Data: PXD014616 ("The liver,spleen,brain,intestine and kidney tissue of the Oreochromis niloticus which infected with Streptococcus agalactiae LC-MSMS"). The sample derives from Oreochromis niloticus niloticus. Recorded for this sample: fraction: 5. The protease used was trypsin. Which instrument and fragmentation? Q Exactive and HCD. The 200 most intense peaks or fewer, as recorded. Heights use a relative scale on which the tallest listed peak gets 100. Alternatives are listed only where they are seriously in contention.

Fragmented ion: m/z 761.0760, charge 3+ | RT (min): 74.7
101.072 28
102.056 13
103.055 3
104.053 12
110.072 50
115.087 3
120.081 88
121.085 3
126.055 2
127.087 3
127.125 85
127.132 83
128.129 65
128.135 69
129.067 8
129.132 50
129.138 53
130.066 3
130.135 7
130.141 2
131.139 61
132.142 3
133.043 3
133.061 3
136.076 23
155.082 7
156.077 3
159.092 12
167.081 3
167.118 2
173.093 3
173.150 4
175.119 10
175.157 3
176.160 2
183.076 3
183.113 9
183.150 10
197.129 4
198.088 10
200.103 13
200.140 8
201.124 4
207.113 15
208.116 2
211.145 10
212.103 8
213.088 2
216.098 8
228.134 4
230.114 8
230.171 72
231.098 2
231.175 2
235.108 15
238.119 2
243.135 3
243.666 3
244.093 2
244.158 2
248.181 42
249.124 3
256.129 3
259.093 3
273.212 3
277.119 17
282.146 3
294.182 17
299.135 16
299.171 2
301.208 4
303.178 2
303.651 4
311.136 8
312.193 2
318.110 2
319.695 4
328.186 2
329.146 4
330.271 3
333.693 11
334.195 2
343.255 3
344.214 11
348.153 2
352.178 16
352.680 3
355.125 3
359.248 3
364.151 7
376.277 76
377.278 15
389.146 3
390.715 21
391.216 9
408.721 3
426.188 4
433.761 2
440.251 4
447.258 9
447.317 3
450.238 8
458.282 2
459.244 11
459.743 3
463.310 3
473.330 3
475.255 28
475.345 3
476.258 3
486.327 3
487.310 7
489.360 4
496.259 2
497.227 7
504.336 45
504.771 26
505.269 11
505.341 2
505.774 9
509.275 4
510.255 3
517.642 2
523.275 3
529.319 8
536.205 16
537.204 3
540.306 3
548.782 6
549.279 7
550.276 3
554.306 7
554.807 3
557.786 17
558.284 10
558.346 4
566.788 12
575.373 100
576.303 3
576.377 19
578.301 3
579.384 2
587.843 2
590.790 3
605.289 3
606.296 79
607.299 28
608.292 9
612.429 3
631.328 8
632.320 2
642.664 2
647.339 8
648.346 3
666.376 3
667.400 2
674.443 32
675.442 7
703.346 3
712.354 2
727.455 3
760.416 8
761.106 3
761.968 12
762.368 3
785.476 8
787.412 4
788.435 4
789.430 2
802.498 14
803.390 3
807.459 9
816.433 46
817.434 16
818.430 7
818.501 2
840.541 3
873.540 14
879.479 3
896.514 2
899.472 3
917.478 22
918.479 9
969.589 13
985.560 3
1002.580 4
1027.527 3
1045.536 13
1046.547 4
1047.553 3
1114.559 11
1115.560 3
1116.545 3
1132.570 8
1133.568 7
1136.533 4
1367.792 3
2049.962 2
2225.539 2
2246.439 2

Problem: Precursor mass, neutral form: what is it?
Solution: 2280.206 Da, from (m/z − 1.00728) × 3.

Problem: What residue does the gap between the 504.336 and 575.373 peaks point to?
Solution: The two peaks differ by 71.037; this matches alanine (A), residue mass 71.037.

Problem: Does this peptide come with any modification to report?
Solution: Yes, a TMT 6/10/11-plex tag on the N-terminus and a TMT 6/10/11-plex tag on K16.

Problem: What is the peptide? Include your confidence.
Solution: [TMT6plex]-NMMPLTQSFEAQVAQK[TMT6plex]
ID confidence: near certain
Also possible: none close

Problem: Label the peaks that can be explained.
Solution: 101.072 Imm-Q, 102.056 Imm-E, 104.053 Imm-M, 120.081 Imm-F, 121.085 Imm-F+i, 127.125 reporter, 127.132 reporter, 128.129 reporter, 128.135 reporter, 129.132 reporter, 129.138 reporter, 130.135 reporter, 130.141 reporter, 131.139 reporter, 132.142 reporter+i, 183.150 int PL-CO, 198.088 int QS-H2O, 200.103 int AQ, 200.140 int QV-CO, 207.113 int SF-CO, 208.116 int SF-CO+i, 211.145 int PL, 212.103 int TQ-H2O, 216.098 int QS, 228.134 int QV, 230.114 int TQ, 230.171 whole tag, 231.175 whole tag+i, 235.108 int SF, 244.158 y2-NH3²⁺, 249.124 int FE-CO, 277.119 int FE, 294.182 int PLT-H2O, 299.171 int AQV, 311.136 int EAQ-H2O, 312.193 int PLT, 329.146 int EAQ, 344.214 b1, 359.248 y1-NH3, 364.151 int SFE, 376.277 y1, 377.278 y1+i, 440.251 int PLTQ, 447.258 a2, 475.255 b2, 476.258 b2+i, 486.327 y2-H2O, 487.310 y2-NH3, 504.336 y2, 505.341 y2+i, 558.346 y3-NH3, 575.373 y3, 576.377 y3+i, 578.301 a3, 606.296 b3, 607.299 b3+i, 674.443 y4, 675.442 y4+i, 703.346 b4, 785.476 y5-NH3, 788.435 a5, 802.498 y5, 816.433 b5, 817.434 b5+i, 818.430 b5+2i, 873.540 y6, 899.472 b6-H2O, 917.478 b6, 918.479 b6+i, 985.560 y7-NH3, 1002.580 y7, 1027.527 b7-H2O, 1045.536 b7, 1046.547 b7+i, 1047.553 b7+2i, 1114.559 b8-H2O, 1115.560 b8-H2O+i, 1132.570 b8, 1133.568 b8+i

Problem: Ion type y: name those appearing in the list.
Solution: y1, y2, y3, y4, y5, y6 and y7.

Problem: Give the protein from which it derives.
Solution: Apolipoprotein A-IV a (apoa4a, I3K841), residues 193 to 208.

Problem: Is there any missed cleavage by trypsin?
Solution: Missed cleavages: none.